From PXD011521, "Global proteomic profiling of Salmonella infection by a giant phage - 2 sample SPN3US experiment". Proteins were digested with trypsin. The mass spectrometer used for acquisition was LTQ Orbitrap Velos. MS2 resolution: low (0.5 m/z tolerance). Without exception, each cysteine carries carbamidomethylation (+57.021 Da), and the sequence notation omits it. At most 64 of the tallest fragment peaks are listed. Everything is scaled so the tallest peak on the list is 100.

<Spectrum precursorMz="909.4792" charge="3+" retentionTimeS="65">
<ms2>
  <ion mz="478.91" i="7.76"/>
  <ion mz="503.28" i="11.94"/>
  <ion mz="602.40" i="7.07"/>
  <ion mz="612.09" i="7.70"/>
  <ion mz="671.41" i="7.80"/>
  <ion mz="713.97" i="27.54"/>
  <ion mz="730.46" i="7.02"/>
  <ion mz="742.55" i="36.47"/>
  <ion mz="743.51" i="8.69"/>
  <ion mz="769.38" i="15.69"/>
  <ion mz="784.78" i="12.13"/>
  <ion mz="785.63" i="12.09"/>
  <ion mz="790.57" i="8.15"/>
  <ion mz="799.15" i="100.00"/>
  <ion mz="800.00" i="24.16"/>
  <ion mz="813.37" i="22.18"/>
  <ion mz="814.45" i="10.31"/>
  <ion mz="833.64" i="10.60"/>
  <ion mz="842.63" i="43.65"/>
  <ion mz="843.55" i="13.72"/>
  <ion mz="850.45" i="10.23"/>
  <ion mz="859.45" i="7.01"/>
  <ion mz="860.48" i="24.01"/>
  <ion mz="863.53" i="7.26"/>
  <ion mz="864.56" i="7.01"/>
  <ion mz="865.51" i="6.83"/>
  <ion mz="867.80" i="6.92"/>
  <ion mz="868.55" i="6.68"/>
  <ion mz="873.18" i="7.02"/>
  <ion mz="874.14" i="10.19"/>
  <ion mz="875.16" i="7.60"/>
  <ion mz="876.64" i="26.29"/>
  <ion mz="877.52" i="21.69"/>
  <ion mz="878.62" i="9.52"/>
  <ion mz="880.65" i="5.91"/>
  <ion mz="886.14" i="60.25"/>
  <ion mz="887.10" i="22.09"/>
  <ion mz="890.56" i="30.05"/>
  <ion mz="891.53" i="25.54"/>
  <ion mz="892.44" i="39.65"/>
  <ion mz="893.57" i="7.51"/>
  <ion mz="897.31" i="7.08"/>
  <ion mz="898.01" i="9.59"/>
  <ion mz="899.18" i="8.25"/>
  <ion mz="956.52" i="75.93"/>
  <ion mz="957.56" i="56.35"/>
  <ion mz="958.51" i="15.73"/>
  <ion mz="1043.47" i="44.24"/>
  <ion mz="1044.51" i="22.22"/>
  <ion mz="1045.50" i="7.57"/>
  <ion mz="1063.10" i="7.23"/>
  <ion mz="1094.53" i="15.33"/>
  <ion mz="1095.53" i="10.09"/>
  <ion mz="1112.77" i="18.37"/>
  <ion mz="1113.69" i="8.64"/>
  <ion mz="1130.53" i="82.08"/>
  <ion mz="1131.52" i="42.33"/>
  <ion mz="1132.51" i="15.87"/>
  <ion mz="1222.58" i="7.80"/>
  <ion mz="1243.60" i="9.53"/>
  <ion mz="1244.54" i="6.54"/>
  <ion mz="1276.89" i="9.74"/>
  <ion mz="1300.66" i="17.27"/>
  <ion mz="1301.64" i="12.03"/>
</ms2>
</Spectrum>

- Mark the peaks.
  503.28  y5
602.40  y6 +V
730.46  y7 +Q
859.45  y8 +E
956.52  y9 +P
478.91  y9^2+
1043.47  y10 +S
1130.53  y11 +S
1243.60  y12 +I
1300.66  y13 +G
671.41  b5
813.37  b7 +AA
1094.53  b10 +PAL
1222.58  b11 +Q
713.97  b13^2+ +GF
742.55  b14^2+ +G
799.15  b15^2+ +I
842.63  b16^2+ +S
886.14  b17^2+ +S
1063.10  b20^2+ +PEQ
1112.77  b21^2+ +V
1276.89  b25^2+
892.44  b8-H2O
833.64  b16-H2O^2+
814.45  b7 isotope
893.57  b8-H2O isotope
1044.51  y10 isotope
1095.53  b10 isotope
1131.52  y11 isotope
1244.54  y12 isotope
1301.64  y13 isotope

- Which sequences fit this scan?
  1. LKEYHAAPALQGFGISSPEQVSAAVR: 99%

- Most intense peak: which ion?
  Identity of m/z 799.15: b15^2+ - the first 15 residues (LKEYHAAPALQGFGI), charge 2+.

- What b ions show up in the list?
  b5, b7, b10, b11, b13, b14, b15, b16, b17, b20, b21 and b25.

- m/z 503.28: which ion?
  You are looking at y5 at m/z 503.28, which corresponds to the last 5 residues (SAAVR), charge 1+.